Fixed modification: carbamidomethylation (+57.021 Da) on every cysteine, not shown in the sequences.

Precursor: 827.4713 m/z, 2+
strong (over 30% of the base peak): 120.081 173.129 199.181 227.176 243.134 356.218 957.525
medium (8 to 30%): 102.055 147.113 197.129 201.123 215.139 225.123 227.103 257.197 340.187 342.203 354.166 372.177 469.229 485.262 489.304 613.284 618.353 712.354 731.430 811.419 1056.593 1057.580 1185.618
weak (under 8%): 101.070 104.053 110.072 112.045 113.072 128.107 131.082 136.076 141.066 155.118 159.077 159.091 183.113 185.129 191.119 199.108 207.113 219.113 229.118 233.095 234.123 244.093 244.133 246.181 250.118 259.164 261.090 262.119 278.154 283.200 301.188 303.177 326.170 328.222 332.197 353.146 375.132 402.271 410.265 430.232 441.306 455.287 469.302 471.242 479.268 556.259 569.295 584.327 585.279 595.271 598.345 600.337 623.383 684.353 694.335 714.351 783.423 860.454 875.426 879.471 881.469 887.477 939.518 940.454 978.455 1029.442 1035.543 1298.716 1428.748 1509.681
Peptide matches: {"ILELEVPEIESGVVK": "near certain"}
Modified residues: none
Molecular formula: C75H128N16O25
Calculated monoisotopic mass: 1652.9237 Da
Explained intensity: 51%
Bond coverage: 10 of 14
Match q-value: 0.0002
Order taken from the database: P7-E8, I9-E10, G12-V13
Annotation: y9 957.525; a2 199.181; b2 227.176; b3 356.218; internal ELE 372.177; y5 489.304; internal LELE 485.262; internal PEIE 469.229; internal PEI 340.187; y7 731.430; y10 1056.593; imm E 102.055; internal PEIESG 613.284; y1 147.113; internal ELE-H2O 354.166; internal LEV 342.203; internal ELEV 471.242; b4 469.302; y2 246.181; y4 402.271; y12 1298.716; internal PEIES 556.259; y9²⁺ 479.268; y9-H2O 939.518; a3 328.222; y6-H2O 600.337; internal EVP 326.170; b5 598.345; a4 441.306

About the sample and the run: Sample conditions: organism: Treponema pedis; material: cell pellet. Proteolytic enzyme: trypsin. The experiment used Q Exactive as its mass spectrometer.